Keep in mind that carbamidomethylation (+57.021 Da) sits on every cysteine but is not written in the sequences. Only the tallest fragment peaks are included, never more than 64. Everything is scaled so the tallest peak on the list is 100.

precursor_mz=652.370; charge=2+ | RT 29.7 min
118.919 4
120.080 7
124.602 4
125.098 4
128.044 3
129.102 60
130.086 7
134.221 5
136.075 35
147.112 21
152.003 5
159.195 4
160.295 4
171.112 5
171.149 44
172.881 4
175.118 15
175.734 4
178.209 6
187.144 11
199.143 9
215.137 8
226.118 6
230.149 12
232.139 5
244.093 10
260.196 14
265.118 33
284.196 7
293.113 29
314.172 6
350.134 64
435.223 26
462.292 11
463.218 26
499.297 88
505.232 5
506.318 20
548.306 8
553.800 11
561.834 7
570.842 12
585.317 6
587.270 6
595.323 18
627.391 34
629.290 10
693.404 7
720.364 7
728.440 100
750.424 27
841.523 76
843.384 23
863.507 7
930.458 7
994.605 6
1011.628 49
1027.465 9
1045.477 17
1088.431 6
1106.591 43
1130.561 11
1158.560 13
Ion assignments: [(728.440, "y7"), (499.297, "y5"), (841.523, "y8"), (350.134, "b3"), (1011.628, "y10"), (136.075, "imm. Y"), (627.391, "y6"), (265.118, "a2"), (293.113, "b2"), (435.223, "a4"), (463.218, "b4"), (506.318, "y10++"), (175.118, "y1"), (570.842, "y11++"), (230.149, "internal-TK"), (187.144, "internal-IT-CO"), (215.137, "internal-IT"), (284.196, "internal-GLI"), (561.834, "y11-H2O++"), (994.605, "y10-NH3"), (232.139, "y2"), (171.112, "internal-GL")]
Best match: YEGLITKPGLGR
Match confidence: secure
Other possibilities: none in contention
PTMs: none
Molecular formula: C59H98N16O17
Cleavages seen: 9 of 11
Organism: Flavobacterium johnsoniae
Precursor neutral mass: 1302.725 Da
Order taken from the database: P8-L10

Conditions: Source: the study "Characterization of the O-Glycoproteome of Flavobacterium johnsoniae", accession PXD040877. Species: Flavobacterium johnsoniae UW101. Experimental condition: strain: UW101; extract: SDS-PAGE gel bands, trypsin digest. Proteins were digested with trypsin. The instrument was Orbitrap Fusion Lumos.